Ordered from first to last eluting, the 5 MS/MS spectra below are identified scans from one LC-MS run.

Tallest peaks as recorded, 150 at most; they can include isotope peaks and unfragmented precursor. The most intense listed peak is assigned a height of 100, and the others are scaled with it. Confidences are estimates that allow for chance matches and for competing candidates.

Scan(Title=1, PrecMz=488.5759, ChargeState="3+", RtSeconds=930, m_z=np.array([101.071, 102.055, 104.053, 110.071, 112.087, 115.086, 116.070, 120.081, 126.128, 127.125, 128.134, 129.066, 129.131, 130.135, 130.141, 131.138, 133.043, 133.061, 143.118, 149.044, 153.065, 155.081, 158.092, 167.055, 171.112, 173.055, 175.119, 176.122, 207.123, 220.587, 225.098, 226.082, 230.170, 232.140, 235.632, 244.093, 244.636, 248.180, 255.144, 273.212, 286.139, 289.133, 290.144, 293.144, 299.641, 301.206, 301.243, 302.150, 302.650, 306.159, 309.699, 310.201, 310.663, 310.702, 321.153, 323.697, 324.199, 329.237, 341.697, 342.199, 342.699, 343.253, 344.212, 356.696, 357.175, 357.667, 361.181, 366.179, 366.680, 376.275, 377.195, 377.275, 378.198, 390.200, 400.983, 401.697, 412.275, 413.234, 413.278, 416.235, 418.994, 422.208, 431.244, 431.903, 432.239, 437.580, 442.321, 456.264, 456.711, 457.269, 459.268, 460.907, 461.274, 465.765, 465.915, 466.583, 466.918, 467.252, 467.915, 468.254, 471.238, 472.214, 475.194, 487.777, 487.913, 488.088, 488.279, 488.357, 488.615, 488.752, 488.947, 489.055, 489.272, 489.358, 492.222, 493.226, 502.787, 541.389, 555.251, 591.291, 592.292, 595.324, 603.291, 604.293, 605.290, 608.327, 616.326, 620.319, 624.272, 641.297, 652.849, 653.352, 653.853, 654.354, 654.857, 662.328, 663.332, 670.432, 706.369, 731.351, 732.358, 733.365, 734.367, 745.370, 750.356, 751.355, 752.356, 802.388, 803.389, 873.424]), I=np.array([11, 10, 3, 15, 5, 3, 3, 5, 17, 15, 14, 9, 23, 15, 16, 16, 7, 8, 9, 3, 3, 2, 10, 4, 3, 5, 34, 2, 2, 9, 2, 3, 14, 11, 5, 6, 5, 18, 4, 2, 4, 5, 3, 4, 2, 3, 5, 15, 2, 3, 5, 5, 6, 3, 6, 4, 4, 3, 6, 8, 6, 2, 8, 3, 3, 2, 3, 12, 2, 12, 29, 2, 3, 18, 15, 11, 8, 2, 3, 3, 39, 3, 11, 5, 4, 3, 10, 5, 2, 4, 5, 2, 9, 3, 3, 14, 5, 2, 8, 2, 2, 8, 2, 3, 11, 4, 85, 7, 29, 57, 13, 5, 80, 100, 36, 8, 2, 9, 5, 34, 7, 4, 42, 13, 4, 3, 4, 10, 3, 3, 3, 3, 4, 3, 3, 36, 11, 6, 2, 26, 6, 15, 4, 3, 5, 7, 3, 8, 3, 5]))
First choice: (tmt)-NSGDQAAVDAMR
Est. probability: 99%
Elemental formula: C55[13C]4H99N18[15N]O22S
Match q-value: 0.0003
Taxon: Oceanidesulfovibrio marinus
Peak labels:
mz,ion
101.07,Imm-Q
104.05,Imm-M
112.09,Imm-R-NH3
126.13,reporter
127.13,reporter
128.13,reporter
129.13,reporter
130.14,reporter
130.14,reporter
131.14,reporter
158.09,y1-NH3
175.12,y1
176.12,y1 M+1
230.17,whole tag
286.14,internal-AVD
289.13,y2-NH3
306.16,y2
344.21,b1
357.18,internal-AAVD
377.20,y3
378.20,y3 M+1
413.23,b2-H2O
422.21,y8-H2O++
431.24,b2
471.24,b3-NH3
475.19,y4-NH3
492.22,y4
493.23,y4 M+1
591.29,y5
592.29,y5 M+1
603.29,b4
604.29,b4 M+1
662.33,y6
663.33,y6 M+1
731.35,b5
732.36,parent++
733.37,y7
734.37,y7 M+1
802.39,b6
803.39,b6 M+1
873.42,b7

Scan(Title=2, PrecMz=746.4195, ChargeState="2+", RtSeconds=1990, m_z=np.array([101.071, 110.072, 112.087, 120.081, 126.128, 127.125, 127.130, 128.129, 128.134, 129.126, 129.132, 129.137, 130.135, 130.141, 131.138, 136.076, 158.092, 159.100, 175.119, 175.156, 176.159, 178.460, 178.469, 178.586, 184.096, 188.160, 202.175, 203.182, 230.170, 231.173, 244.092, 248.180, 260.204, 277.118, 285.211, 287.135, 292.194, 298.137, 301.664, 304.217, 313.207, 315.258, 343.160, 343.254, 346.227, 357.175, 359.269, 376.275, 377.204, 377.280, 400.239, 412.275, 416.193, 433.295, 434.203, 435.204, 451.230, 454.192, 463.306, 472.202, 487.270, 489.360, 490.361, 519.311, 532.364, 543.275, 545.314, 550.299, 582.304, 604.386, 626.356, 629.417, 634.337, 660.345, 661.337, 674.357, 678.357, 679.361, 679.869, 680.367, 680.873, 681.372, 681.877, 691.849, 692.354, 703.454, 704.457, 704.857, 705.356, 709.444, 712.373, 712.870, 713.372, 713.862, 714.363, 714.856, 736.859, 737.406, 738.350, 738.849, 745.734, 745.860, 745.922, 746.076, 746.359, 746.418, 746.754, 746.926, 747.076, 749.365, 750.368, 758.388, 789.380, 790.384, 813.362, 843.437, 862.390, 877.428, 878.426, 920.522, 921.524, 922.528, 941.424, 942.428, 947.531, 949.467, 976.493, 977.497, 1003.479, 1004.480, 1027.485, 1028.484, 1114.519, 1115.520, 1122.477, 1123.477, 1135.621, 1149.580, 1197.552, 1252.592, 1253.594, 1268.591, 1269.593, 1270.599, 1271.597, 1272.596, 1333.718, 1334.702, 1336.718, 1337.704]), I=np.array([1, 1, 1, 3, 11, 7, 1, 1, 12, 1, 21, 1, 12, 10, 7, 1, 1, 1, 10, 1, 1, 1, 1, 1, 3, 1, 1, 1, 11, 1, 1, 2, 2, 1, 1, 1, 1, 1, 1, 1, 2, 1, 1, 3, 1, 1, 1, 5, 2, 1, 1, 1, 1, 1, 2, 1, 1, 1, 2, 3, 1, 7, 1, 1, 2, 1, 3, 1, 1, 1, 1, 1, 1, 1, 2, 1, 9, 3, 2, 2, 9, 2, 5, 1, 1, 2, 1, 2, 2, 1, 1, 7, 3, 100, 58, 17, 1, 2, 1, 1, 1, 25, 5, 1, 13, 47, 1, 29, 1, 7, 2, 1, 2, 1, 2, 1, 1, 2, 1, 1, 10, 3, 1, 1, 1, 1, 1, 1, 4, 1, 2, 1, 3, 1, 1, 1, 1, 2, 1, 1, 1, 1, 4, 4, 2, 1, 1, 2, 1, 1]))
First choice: (tmt)-LSDEDVDLK(tmt)
Est. probability: 90%
Elemental formula: C59[13C]8H112N12[15N]2O23
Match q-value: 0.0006
Peak labels:
mz,ion
126.13,reporter
127.13,reporter
127.13,reporter
128.13,reporter
128.13,reporter
129.13,reporter
129.13,reporter
129.14,reporter
130.14,reporter
130.14,reporter
131.14,reporter
230.17,whole tag
231.17,whole tag M+1
315.26,a1
343.25,b1
376.28,y1
377.28,y1 M+1
412.28,b2-H2O
489.36,y2
490.36,y2 M+1
545.31,b3
604.39,y3
674.36,b4
703.45,y4
704.46,y4 M+1
737.41,parent-H2O++
746.42,parent++
746.93,parent++ M+1
789.38,b5
790.38,b5 M+1
947.53,y6
1003.48,b7
1004.48,b7 M+1
1149.58,y8

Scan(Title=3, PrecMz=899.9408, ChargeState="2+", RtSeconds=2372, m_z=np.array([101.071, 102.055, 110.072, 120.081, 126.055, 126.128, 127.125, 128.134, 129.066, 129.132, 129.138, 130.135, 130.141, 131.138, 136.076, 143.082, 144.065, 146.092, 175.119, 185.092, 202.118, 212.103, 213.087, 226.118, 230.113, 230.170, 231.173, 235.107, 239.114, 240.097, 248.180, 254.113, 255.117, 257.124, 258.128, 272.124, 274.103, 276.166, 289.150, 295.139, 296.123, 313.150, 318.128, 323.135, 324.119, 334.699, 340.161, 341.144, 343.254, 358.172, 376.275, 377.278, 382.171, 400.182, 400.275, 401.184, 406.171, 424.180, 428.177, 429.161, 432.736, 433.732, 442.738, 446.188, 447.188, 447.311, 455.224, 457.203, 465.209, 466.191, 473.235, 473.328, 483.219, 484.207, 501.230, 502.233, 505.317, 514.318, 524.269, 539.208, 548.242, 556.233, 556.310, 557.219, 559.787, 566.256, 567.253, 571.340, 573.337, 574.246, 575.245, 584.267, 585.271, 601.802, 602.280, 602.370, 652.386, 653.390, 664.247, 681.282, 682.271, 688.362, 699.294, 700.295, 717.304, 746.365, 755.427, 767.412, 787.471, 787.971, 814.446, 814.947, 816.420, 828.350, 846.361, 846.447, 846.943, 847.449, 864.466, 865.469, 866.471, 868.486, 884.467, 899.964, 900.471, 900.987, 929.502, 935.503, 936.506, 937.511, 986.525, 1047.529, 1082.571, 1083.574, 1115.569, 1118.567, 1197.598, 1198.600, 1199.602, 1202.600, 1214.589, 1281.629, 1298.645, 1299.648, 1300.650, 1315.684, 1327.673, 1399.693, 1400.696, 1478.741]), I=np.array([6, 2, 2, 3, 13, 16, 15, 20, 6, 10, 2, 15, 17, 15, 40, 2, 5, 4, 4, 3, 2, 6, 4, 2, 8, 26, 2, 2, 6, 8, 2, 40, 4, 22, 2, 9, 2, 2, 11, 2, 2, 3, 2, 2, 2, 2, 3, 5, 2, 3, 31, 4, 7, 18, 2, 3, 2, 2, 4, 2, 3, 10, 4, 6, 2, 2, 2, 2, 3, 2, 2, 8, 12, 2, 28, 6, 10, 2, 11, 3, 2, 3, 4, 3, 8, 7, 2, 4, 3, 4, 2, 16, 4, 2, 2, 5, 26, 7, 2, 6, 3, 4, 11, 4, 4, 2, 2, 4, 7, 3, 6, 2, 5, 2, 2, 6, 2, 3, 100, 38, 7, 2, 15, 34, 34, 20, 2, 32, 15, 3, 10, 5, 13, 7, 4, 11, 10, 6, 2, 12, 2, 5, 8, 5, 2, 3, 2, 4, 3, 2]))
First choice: (ac)-TQQTTDFAPDFEK(tmt)
Est. probability: 99%
Elemental formula: C77[13C]4H120N17[15N]O28
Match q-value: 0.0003
Taxon: Oceanidesulfovibrio marinus
Peak labels:
mz,ion
101.07,Imm-Q
102.06,Imm-E
120.08,Imm-F
126.13,reporter
127.13,reporter
128.13,reporter
129.13,reporter
129.14,reporter
130.14,reporter
130.14,reporter
131.14,reporter
144.07,b1
185.09,internal-PD-CO
202.12,internal-QT-CO
212.10,internal-QT-H2O
213.09,internal-PD
230.11,internal-QT
230.17,whole tag
231.17,whole tag M+1
254.11,b2-H2O
255.12,b2-H2O M+1
257.12,internal-QQ
258.13,internal-QQ M+1
272.12,b2
318.13,internal-TTD
340.16,internal-QQT-H2O
358.17,internal-QQT
376.28,y1
377.28,y1 M+1
382.17,b3-H2O
400.18,b3
401.18,b3 M+1
446.19,internal-QTTD
447.19,internal-QTTD M+1
473.24,a4
483.22,b4-H2O
484.21,b4-NH3
501.23,b4
502.23,b4 M+1
505.32,y2
584.27,b5-H2O
585.27,b5-H2O M+1
602.28,b5
652.39,y3
653.39,y3 M+1
699.29,b6-H2O
700.30,b6-H2O M+1
717.30,b6
767.41,y4
846.36,b7-H2O
846.45,y5-H2O
847.45,y5-H2O M+1
864.47,y5
865.47,y5 M+1
866.47,y5 M+2
935.50,y6
936.51,y6 M+1
937.51,y6 M+2
1082.57,y7
1083.57,y7 M+1
1197.60,y8
1198.60,y8 M+1
1199.60,y8 M+2
1281.63,y9-NH3
1298.65,y9
1299.65,y9 M+1
1300.65,y9 M+2
1399.69,y10
1400.70,y10 M+1

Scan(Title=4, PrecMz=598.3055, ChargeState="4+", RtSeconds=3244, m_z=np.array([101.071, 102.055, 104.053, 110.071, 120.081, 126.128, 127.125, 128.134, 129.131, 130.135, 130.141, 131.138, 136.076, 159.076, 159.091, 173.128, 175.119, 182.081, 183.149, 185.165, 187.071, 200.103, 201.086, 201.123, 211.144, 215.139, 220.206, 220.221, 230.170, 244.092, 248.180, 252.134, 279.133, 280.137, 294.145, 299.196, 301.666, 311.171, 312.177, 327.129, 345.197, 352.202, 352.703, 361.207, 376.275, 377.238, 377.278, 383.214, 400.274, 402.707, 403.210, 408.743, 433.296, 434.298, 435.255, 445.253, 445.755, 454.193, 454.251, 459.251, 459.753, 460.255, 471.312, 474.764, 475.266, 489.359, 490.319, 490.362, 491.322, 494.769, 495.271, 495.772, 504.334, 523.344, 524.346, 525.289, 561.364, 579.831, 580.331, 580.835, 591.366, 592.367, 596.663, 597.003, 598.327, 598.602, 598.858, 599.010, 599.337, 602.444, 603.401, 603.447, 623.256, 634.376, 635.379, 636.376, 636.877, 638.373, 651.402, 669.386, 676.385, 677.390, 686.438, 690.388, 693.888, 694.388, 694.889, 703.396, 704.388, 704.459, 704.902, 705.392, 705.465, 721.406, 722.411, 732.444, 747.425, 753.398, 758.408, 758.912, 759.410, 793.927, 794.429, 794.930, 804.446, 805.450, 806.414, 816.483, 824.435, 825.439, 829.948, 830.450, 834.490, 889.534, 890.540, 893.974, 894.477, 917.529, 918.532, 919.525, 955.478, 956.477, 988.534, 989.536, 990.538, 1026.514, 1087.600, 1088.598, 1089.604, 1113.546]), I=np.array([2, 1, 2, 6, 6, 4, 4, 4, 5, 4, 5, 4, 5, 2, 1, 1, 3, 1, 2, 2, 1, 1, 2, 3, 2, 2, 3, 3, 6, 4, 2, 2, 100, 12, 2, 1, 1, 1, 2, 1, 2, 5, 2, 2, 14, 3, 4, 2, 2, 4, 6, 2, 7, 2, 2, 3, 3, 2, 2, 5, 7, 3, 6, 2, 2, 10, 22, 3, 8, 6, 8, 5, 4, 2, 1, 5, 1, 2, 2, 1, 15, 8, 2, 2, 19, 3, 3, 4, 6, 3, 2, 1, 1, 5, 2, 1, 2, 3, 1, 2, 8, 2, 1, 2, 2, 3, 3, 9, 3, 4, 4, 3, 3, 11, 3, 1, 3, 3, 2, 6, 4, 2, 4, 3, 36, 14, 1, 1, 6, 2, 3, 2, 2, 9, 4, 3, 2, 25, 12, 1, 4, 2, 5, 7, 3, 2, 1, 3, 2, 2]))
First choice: (tmt)-GLAYSLAGDAESAMADIAAAHR
Est. probability: 99%
Elemental formula: C99[13C]4H165N28[15N]O34S
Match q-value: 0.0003
Taxon: Oceanidesulfovibrio marinus
Peak labels:
mz,ion
102.06,Imm-E
104.05,Imm-M
110.07,Imm-H
126.13,reporter
127.13,reporter
128.13,reporter
129.13,reporter
130.14,reporter
130.14,reporter
131.14,reporter
136.08,Imm-Y
175.12,y1
230.17,whole tag
312.18,y2
383.21,y3
400.27,b2
454.25,y4
471.31,b3
525.29,y5
634.38,b4
635.38,b4 M+1
636.38,b4 M+2
638.37,y6
703.40,b5-H2O
721.41,b5
722.41,b5 M+1
753.40,y7
816.48,b6-H2O
824.44,y8
825.44,y8 M+1
834.49,b6
955.48,y9
956.48,y9 M+1
1026.51,y10
1113.55,y11
Likely co-fragmented peptide: (tmt)-AM(ox)LQDIAVLTGGK(tmt) (3+, m/z 597.69): y1 376.28, y2 433.30, y3 490.32, y4 591.37, b7 988.53, b8 1087.60

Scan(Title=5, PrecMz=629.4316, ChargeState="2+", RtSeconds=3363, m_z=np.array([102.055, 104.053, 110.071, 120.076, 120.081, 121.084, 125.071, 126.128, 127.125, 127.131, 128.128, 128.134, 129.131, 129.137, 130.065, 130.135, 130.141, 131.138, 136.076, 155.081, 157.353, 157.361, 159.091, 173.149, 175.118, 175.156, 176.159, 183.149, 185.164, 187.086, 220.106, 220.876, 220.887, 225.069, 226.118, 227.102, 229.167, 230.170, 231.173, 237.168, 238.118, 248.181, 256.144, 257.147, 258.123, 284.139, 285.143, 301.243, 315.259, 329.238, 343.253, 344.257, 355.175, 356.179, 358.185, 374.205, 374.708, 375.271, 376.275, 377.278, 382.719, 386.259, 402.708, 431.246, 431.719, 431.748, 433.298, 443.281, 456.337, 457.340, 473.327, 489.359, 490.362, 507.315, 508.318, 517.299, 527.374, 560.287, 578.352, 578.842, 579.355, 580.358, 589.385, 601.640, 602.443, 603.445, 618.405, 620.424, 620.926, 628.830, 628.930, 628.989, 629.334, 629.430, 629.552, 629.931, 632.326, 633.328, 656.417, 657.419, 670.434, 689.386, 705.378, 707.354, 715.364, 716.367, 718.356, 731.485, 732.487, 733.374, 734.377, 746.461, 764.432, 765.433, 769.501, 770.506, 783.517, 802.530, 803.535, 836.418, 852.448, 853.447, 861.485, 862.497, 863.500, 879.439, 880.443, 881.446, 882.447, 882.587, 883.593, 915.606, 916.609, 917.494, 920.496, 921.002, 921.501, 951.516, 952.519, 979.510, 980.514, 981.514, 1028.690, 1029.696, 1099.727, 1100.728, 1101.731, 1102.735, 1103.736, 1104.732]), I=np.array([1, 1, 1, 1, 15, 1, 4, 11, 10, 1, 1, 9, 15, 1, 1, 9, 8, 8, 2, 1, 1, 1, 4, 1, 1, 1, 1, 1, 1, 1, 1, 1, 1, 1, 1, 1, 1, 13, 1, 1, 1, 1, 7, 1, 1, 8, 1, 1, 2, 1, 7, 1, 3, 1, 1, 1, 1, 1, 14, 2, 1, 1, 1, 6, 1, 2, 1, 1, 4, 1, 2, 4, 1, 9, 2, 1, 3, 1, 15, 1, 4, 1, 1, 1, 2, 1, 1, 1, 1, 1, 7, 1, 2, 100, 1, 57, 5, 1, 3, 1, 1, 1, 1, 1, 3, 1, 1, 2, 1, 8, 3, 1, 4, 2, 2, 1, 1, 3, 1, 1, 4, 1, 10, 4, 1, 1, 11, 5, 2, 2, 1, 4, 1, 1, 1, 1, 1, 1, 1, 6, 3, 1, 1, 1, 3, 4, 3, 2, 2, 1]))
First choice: (tmt)-LLAELLK(tmt)
Est. probability: 99%
Elemental formula: C54[13C]8H110N10[15N]2O14
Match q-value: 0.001
Taxon: Oceanidesulfovibrio marinus
Peak labels:
mz,ion
102.06,Imm-E
126.13,reporter
127.13,reporter
127.13,reporter
128.13,reporter
128.13,reporter
129.13,reporter
129.14,reporter
130.14,reporter
130.14,reporter
131.14,reporter
230.17,whole tag
231.17,whole tag M+1
315.26,a1
343.25,b1
344.26,b1 M+1
376.28,y1
377.28,y1 M+1
456.34,b2
457.34,b2 M+1
489.36,y2
490.36,y2 M+1
527.37,b3
602.44,y3
603.45,y3 M+1
620.42,parent-H2O++
620.93,parent-H2O++ M+1
629.43,parent++
629.93,parent++ M+1
656.42,b4
657.42,b4 M+1
731.49,y4
732.49,y4 M+1
769.50,b5
770.51,b5 M+1
802.53,y5
803.54,y5 M+1
882.59,b6
883.59,b6 M+1
915.61,y6
916.61,y6 M+1

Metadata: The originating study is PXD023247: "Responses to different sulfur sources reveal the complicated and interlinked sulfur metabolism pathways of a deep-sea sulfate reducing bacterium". Sample source (organism): Oceanidesulfovibrio marinus. Recorded for this sample: run type: fraction series; strain: CS1; material: cells. For digestion, trypsin was used. The instrument in this experiment was Q Exactive Plus; ions were fragmented by HCD.